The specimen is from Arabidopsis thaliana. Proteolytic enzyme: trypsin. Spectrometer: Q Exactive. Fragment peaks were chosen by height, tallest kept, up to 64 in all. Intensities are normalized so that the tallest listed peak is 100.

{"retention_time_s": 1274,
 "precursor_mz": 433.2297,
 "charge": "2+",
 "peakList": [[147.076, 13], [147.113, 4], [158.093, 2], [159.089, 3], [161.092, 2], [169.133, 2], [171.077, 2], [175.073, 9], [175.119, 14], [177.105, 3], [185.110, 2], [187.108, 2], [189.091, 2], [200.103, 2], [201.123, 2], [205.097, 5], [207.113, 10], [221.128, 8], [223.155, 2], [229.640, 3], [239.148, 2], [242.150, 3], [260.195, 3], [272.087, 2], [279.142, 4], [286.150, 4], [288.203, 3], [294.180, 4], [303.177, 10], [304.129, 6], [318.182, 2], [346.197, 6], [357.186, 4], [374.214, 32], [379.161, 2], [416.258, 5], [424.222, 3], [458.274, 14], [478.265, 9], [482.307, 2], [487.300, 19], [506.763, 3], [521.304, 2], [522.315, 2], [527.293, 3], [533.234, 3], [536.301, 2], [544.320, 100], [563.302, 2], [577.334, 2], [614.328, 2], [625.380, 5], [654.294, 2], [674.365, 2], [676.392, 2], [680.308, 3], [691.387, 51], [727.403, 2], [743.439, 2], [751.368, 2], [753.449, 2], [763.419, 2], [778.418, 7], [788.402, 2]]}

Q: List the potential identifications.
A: SSFGLAQR
Estimated probability: 0.99
Competing matches: none found

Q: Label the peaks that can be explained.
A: a(2) at 147.076, y(1)-NH3 at 158.093, b(2) at 175.073, y(1) at 175.119, int. AQ at 200.103, int. FG at 205.097, int. GLA at 242.150, y(2)-NH3 at 286.150, y(2) at 303.177, b(3)-H2O at 304.129, int. FGL at 318.182, y(6)++ at 346.197, y(3)-NH3 at 357.186, y(3) at 374.214, b(4) at 379.161, precursor-H2O++ at 424.222, y(4) at 487.300, y(5)-NH3 at 527.293, y(5) at 544.320, y(6)-NH3 at 674.365, y(6) at 691.387, y(7) at 778.418